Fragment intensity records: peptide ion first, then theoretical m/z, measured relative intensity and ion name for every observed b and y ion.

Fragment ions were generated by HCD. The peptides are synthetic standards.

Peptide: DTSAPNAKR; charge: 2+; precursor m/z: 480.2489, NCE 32
m/z=175.1190, I=14 [y1]
m/z=217.0819, I=10 [b2]
m/z=304.1139, I=2 [b3]
m/z=328.6956, I=4 [y6 2+]
m/z=372.2116, I=13 [y7 2+]
m/z=422.7354, I=100 [y8 2+]
m/z=656.3839, I=4 [y6]
m/z=743.4158, I=7 [y7]
m/z=785.3788, I=3 [b8]

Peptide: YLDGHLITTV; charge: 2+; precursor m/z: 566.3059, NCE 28
m/z=110.0706, I=2 [H immonium]
m/z=118.0863, I=51 [y1]
m/z=219.1339, I=100 [y2]
m/z=277.1547, I=32 [b2]
m/z=320.1816, I=20 [y3]
m/z=392.1816, I=3 [b3]
m/z=406.7187, I=4 [b7 2+]
m/z=457.2425, I=5 [b8 2+]
m/z=586.2620, I=21 [b5]
m/z=699.3461, I=67 [b6]
m/z=740.4301, I=5 [y7]
m/z=812.4301, I=93 [b7]
m/z=855.4570, I=49 [y8]
m/z=913.4778, I=60 [b8]
m/z=968.5411, I=16 [y9]
m/z=1014.5255, I=28 [b9]

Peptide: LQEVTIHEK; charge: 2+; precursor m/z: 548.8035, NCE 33
m/z=147.1128, I=15 [y1]
m/z=242.1499, I=52 [b2]
m/z=276.1554, I=12 [y2]
m/z=314.1767, I=2 [y5 2+]
m/z=363.7109, I=2 [y6 2+]
m/z=371.1925, I=18 [b3]
m/z=413.2143, I=58 [y3]
m/z=470.2609, I=2 [b4]
m/z=492.2614, I=3 [y8 2+]
m/z=526.2984, I=16 [y4]
m/z=627.3461, I=40 [y5]
m/z=726.4145, I=35 [y6]
m/z=855.4570, I=100 [y7]
m/z=950.4942, I=2 [b8]
m/z=983.5156, I=10 [y8]

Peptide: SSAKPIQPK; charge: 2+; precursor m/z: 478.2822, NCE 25
m/z=147.1128, I=5 [y1]
m/z=175.0713, I=9 [b2]
m/z=244.1656, I=62 [y2]
m/z=246.1084, I=3 [b3]
m/z=291.6841, I=1 [y5 2+]
m/z=355.7316, I=11 [y6 2+]
m/z=356.7030, I=4 [b7 2+]
m/z=372.2242, I=4 [y3]
m/z=374.2034, I=6 [b4]
m/z=391.2502, I=14 [y7 2+]
m/z=434.7662, I=13 [y8 2+]
m/z=471.2562, I=2 [b5]
m/z=485.3082, I=2 [y4]
m/z=582.3610, I=100 [y5]
m/z=584.3402, I=6 [b6]
m/z=710.4559, I=10 [y6]
m/z=712.3988, I=35 [b7]
m/z=781.4930, I=11 [y7]

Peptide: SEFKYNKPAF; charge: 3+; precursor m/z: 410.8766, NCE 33
m/z=166.0863, I=100 [y1]
m/z=217.0819, I=39 [b2]
m/z=237.1234, I=22 [y2]
m/z=334.1761, I=95 [y3]
m/z=434.2398, I=40 [y7 2+]
m/z=462.2711, I=37 [y4]
m/z=507.7740, I=16 [y8 2+]
m/z=576.3140, I=22 [y5]
m/z=739.3774, I=57 [y6]
m/z=867.4723, I=18 [y7]

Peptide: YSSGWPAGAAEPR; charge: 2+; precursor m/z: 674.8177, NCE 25
m/z=251.1026, I=3 [b2]
m/z=272.1717, I=7 [y2]
m/z=384.7036, I=10 [y8 2+]
m/z=395.1561, I=2 [b4]
m/z=472.2514, I=2 [y4]
m/z=477.7432, I=3 [y9 2+]
m/z=549.7700, I=1 [y11 2+]
m/z=581.2354, I=16 [b5]
m/z=600.3100, I=5 [y6]
m/z=671.3471, I=4 [y7]
m/z=768.3999, I=100 [y8]
m/z=954.4792, I=3 [y9]
m/z=1011.5007, I=5 [y10]
m/z=1077.4636, I=1 [b11]
m/z=1098.5327, I=5 [y11]
m/z=1185.5647, I=1 [y12]

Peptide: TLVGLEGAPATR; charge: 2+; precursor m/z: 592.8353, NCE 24
m/z=175.1190, I=2 [y1]
m/z=215.1390, I=82 [b2]
m/z=314.2074, I=25 [b3]
m/z=371.2289, I=17 [b4]
m/z=407.7245, I=7 [y8 2+]
m/z=436.2352, I=2 [y9 2+]
m/z=444.2565, I=41 [y4]
m/z=484.3130, I=16 [b5]
m/z=485.7694, I=72 [y10 2+]
m/z=515.2936, I=12 [y5]
m/z=542.3115, I=3 [y11 2+]
m/z=572.3151, I=79 [y6]
m/z=613.3555, I=12 [b6]
m/z=670.3770, I=2 [b7]
m/z=701.3577, I=79 [y7]
m/z=741.4141, I=6 [b8]
m/z=814.4418, I=18 [y8]
m/z=871.4632, I=100 [y9]
m/z=970.5316, I=42 [y10]

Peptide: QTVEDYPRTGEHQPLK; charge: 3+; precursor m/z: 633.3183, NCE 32
m/z=147.1128, I=18 [y1]
m/z=230.1135, I=8 [b2]
m/z=260.1969, I=7 [y2]
m/z=357.2496, I=80 [y3]
m/z=485.3082, I=4 [y4]
m/z=581.8200, I=37 [y10 2+]
m/z=622.3671, I=5 [y5]
m/z=663.3517, I=86 [y11 2+]
m/z=707.3233, I=4 [b12 2+]
m/z=720.8651, I=70 [y12 2+]
m/z=785.3864, I=100 [y13 2+]
m/z=834.9207, I=64 [y14 2+]
m/z=885.4445, I=20 [y15 2+]
m/z=909.4789, I=2 [y8]
m/z=1413.6393, I=4 [b12]

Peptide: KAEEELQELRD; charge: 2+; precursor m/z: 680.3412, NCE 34
m/z=200.1394, I=26 [b2]
m/z=290.1459, I=13 [y2]
m/z=329.1819, I=18 [b3]
m/z=403.2299, I=59 [y3]
m/z=458.2245, I=7 [b4]
m/z=532.2725, I=28 [y4]
m/z=587.2672, I=10 [b5]
m/z=613.8224, I=10 [b10 2+]
m/z=660.3311, I=39 [y5]
m/z=700.3512, I=8 [b6]
m/z=773.4152, I=57 [y6]
m/z=828.4098, I=5 [b7]
m/z=902.4578, I=54 [y7]
m/z=957.4524, I=5 [b8]
m/z=1031.5004, I=54 [y8]
m/z=1070.5364, I=2 [b9]
m/z=1160.5430, I=79 [y9]
m/z=1231.5801, I=100 [y10]

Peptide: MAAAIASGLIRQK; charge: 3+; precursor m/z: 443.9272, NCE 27
m/z=147.1128, I=22 [y1]
m/z=203.0849, I=30 [b2]
m/z=274.1220, I=15 [b3]
m/z=275.1714, I=7 [y2]
m/z=401.2507, I=10 [y7 2+]
m/z=431.2725, I=7 [y3]
m/z=436.7693, I=27 [y8 2+]
m/z=493.3113, I=38 [y9 2+]
m/z=528.8298, I=35 [y10 2+]
m/z=544.3566, I=7 [y4]
m/z=564.3484, I=100 [y11 2+]
m/z=599.8669, I=89 [y12 2+]
m/z=657.4406, I=3 [y5]
m/z=714.4621, I=19 [y6]
m/z=801.4941, I=38 [y7]
m/z=872.5312, I=38 [y8]
m/z=985.6153, I=7 [y9]